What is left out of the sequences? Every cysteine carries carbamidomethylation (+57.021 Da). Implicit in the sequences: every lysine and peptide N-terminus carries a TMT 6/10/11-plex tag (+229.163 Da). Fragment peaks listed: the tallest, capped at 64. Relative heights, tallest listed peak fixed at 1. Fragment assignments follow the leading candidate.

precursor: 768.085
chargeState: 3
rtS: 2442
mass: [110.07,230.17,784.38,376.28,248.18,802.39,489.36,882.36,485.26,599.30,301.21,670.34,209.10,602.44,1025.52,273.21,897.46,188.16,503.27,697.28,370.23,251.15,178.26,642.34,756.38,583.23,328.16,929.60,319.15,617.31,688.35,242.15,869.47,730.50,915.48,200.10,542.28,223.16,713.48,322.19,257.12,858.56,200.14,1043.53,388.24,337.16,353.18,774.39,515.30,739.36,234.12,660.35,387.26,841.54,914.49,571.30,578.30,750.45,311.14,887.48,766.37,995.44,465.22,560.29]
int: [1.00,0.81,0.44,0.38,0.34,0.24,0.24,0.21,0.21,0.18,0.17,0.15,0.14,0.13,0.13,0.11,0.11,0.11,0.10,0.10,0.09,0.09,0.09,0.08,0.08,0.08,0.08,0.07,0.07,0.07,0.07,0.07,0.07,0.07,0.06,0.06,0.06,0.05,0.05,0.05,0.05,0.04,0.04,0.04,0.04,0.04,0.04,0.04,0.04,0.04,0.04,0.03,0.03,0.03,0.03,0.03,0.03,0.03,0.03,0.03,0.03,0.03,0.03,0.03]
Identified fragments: 110.07 (Imm-H); 230.17 (tag ion); 784.38 (b(7)-H3PO4+); 376.28 (y(1)+); 489.36 (y(2)+); 882.36 (b(7)+); 485.26 (b(3)-H3PO4+); 599.30 (b(5)-H3PO4+); 301.21 (b(1)+); 670.34 (b(6)-H3PO4+); 209.10 (internal HA); 602.44 (y(3)+); 1025.52 (b(9)-H3PO4+); 273.21 (a(1)+); 897.46 (b(8)-H3PO4+); 697.28 (b(5)+); 370.23 (b(2)-H3PO4+); 251.15 (internal LH); 583.23 (b(3)+); 328.16 (internal AQQ); 929.60 (y(6)+); 242.15 (internal IQ); 730.50 (y(4)+); 200.10 (internal AQ); 542.28 (b(4)-H3PO4+); 223.16 (internal LH-CO); 713.48 (y(4)-NH3+); 322.19 (internal LHA); 257.12 (internal QQ); 858.56 (y(5)+); 337.16 (internal HAQ); 841.54 (y(5)-NH3+); 995.44 (b(8)+); 465.22 (internal HAQQ)
Proposed peptide: AS[Phospho]DGGANIQLHAQQLLK
Probability correct: 99%
Mods: phosphorylation on S2
Molecular formula: C91[13C]8H167N26[15N]2O32P
Calculated mass: 2301.2248 Da
Matched intensity: 74%
Backbone bonds with an ion: 11 of 16
Neutral mass: 2301.233 Da
Order not fixed by the main ion series: S2-D3, A6-N7, Q9-H11

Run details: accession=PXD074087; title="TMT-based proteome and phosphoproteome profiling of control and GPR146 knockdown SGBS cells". Sample from Homo sapiens. The study asks how the orphan receptor GPR146 shapes protein abundance and phosphorylation signalling in human SGBS preadipocytes. Control and GPR146 knockdown cells (three replicates each) were multiplexed with TMT6plex and analysed as total proteome input and as TiO2-enriched phosphopeptides, each fractionated by high-pH reversed phase. Sample details: strain: SGBS; material: preadipocyte cells; extract: TiO2-enriched phosphopeptides; multiplexed conditions: control and GPR146 knockdown, 3 replicates each. For digestion, trypsin was used. MS instrument: Orbitrap Fusion Lumos | fragmentation: HCD.